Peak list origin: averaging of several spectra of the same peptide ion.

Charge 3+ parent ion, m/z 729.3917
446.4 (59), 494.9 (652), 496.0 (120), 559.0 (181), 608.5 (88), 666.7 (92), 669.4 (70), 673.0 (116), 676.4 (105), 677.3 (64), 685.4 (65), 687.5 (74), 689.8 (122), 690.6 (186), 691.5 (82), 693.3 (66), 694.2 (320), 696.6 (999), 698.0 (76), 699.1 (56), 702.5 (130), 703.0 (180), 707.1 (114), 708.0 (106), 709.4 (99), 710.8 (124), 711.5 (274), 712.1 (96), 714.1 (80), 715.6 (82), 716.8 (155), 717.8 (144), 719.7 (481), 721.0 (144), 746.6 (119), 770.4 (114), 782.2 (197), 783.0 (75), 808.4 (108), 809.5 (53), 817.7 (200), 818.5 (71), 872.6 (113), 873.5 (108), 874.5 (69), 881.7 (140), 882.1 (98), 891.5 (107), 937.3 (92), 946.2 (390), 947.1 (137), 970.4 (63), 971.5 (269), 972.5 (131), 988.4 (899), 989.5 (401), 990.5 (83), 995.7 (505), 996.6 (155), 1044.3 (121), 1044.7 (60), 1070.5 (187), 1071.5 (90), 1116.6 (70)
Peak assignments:
y7++	446.4
y8++	494.9
y9++	559.0
y10++	608.5
y11++	689.8
y18+++ or b13++	696.6
y12++	746.6
y13++	782.2
b8+	808.4
b8+ M+1	809.5
y14++	817.7
y15++	881.7
y7+	891.5
y16++	946.2
y8-H2O+	970.4
b9+	971.5
b9+ M+1	972.5
y8+	988.4
y8+ M+1	989.5
y17++	995.7
y18++	1044.3
b10+	1070.5
b10+ M+1	1071.5
y9+	1116.6
Suggested sequence: VPVEQAALYVKPPNYNQQK - 99%
Molecular formula: C100H156N26O29; Calculated monoisotopic mass: 2185.1532 Da; Backbone bonds with an ion: 12 of 18; Protein match: Nucleoporin nup44 (nup44, O42963); Residues: 184-202; Stretches of unproven order: P13-K19

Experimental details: The sample was taken from Schizosaccharomyces pombe. The experiment used CID for fragmentation. The fragment scans are low resolution (about ±0.5 m/z).